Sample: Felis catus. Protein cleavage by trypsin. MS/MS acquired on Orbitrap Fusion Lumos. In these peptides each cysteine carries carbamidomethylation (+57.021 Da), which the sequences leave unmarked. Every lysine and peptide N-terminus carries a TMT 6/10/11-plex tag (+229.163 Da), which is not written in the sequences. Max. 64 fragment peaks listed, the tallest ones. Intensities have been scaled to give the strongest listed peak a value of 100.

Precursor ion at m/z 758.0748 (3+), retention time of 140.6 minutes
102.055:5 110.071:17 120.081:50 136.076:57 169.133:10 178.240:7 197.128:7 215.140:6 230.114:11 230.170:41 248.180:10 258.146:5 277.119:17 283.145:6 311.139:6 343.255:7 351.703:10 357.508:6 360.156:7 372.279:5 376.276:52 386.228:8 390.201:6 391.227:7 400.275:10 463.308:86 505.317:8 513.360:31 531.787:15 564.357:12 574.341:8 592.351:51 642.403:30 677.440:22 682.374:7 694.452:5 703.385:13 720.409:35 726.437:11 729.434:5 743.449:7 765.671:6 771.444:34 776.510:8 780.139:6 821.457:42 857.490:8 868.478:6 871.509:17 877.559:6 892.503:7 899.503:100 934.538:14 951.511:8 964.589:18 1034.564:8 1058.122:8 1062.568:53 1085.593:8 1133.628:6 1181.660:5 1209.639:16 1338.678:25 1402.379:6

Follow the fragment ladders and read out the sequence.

The precursor is at m/z 758.0748, its charge is 3+, and its neutral mass is 2271.203 Da.

y series, read from the C-terminus, starting from water plus a proton (19.018):
y1 376.276: +357.258 = K(+229.16)
y2 463.308: +87.032 = S
y3 592.351: +129.043 = E
y4 720.409: +128.058 = Q
y5 821.457: +101.048 = T
y6 934.538: +113.081 = L/I
Delta mass, final y ion to intact peptide (MH+): 1337.67 = a gap, left open

The b-ion series, read from the N-terminus, with a start of 1.007 (one proton):
b2 400.275: +399.268 = possibly A + V, or G + L/I, after taking off the terminal +229.16 (order not shown)
b3 513.360: +113.085 = L/I
b4 642.403: +129.043 = E
b5 771.444: +129.041 = E
b6 899.503: +128.059 = Q
b7 1062.568: +163.065 = Y
b8 1209.639: +147.071 = F
b9 1338.678: +129.039 = E

These steps get as far as <gap 399.268>LEEQYFELTQESK, leaving the gaps open. I and L are not distinguished.

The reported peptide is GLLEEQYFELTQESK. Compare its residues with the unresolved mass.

[TMT6plex]-GL weighs 399.268, for the gap of 399.268.
The peptide's calculated mass is 2271.204 Da.

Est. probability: 0.99
Fragment matches: y1+ 376.28, y2+ 463.31, y3+ 592.35, y4+ 720.41, y5+ 821.46, y6+ 934.54, b2+ 400.28, b3+ 513.36, b4+ 642.40, b5+ 771.44, b6+ 899.50, b7+ 1062.57, b8+ 1209.64, b9+ 1338.68, y3-H2O+ 574.34, y4-NH3+ 703.39, y4-H2O++ 351.70, a2+ 372.28, a5+ 743.45, a6+ 871.51, int. LT-H2O 197.13, int. LT 215.14, int. TQ 230.11, int. FE 277.12, int. YF-CO 283.15, int. YF 311.14, int. FEL 390.20, imm. E 102.06, imm. F 120.08, imm. Y 136.08, intact tag 230.17